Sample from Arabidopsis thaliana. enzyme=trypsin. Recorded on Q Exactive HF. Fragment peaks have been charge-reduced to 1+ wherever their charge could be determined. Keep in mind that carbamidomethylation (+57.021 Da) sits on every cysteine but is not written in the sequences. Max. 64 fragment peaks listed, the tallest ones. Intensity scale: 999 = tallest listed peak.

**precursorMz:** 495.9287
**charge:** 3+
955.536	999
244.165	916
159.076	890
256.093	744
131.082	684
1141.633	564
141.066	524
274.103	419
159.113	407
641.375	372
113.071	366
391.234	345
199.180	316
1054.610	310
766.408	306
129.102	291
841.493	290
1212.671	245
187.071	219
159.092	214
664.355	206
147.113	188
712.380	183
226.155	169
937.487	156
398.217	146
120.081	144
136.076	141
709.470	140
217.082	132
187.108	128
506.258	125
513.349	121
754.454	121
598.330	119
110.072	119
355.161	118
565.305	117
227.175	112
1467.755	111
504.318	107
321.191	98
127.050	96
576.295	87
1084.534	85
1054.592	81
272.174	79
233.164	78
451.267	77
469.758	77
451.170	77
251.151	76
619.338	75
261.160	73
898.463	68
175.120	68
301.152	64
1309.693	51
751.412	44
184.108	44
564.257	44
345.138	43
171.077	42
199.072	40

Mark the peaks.
- Imm-H, 110.072
- Imm-F, 120.081
- y1-18, 129.102
- a2, 131.082
- b2-18, 141.066
- y1, 147.113
- b2, 159.076
- internal SV-28, 159.113
- internal DA, 187.071
- internal SV, 187.108
- internal TD-18, 199.072
- internal TD, 217.082
- y2-18, 226.155
- internal LF-28, 233.164
- y2, 244.165
- internal IH, 251.151
- b3-18, 256.093
- internal LF, 261.160
- b3, 274.103
- internal SVN, 301.152
- y5^2, 321.191
- b4, 345.138
- y3, 391.234
- internal HLF, 398.217
- internal SIHL, 451.267
- y8-17^2, 469.758
- y4, 504.318
- y11-17^2, 598.330
- y5, 641.375
- y12^2, 664.355
- y6, 754.454
- y7, 841.493
- y8, 955.536
- y9, 1054.610
- y10, 1141.633
- y11, 1212.671
- y12-18, 1309.693

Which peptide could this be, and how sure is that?
GTDASVNSIHLFPK
Probability: 99%

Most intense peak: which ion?
m/z 955.536 is y8: the last 8 residues (NSIHLFPK), charge 1+.

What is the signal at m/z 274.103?
You are looking at b3 at m/z 274.103, which corresponds to the first 3 residues (GTD), charge 1+.

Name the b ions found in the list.
b2, b3 and b4.

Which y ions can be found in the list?
y1, y2, y3, y4, y5, y6, y7, y8, y9, y10, y11 and y12.